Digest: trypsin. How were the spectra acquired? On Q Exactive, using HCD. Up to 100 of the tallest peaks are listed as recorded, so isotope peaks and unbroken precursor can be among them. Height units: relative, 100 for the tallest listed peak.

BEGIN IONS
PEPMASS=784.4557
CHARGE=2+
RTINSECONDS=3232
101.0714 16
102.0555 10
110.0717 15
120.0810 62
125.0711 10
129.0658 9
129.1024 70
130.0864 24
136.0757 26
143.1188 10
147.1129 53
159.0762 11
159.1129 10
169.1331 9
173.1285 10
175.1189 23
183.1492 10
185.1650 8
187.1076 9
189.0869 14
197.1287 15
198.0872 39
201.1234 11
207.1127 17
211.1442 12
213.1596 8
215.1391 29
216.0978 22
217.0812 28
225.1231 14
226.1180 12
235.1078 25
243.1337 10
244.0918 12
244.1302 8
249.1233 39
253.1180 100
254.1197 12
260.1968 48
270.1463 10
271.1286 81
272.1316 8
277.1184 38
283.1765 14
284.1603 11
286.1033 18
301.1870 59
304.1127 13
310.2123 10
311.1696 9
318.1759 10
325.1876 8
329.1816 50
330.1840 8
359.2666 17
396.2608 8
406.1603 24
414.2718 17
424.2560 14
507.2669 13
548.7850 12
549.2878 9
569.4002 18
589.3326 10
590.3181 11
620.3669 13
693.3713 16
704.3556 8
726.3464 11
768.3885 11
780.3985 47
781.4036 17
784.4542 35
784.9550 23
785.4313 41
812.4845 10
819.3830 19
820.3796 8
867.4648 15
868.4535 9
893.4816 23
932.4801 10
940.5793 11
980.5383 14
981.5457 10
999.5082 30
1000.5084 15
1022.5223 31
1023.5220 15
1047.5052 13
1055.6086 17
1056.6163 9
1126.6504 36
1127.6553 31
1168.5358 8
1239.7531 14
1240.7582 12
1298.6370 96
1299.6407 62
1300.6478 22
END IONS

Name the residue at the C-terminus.
Lysine (K).

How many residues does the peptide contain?
Peptide length = 15 residues.

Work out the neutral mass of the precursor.
It comes to 1566.897 Da, via (m/z − 1.00728) × 2.

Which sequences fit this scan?
GTGLIADKENPLVLK
How sure: firm, 99%

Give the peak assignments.
102.06 [imm. E]; 129.10 [y1-H2O]; 130.09 [y1-NH3]; 147.11 [y1]; 159.08 [b2]; 198.09 [b3-H2O]; 216.10 [b3]; 260.20 [y2]; 301.19 [a4]; 310.21 [int(PLV)]; 311.17 [b4-H2O]; 325.19 [int(NPL)]; 329.18 [b4]; 330.18 [b4 iso1]; 359.27 [y3]; 424.26 [b5-H2O]; 548.79 [b11^2]; 549.29 [b11^2 iso1]; 569.40 [y5]; 620.37 [y11^2]; 784.45 [p^2]; 784.96 [p^2 iso1]; 812.48 [y7]; 867.46 [b9-H2O]; 940.58 [y8]; 999.51 [b10]; 1000.51 [b10 iso1]; 1055.61 [y9]; 1056.62 [y9 iso1]; 1126.65 [y10]; 1127.66 [y10 iso1]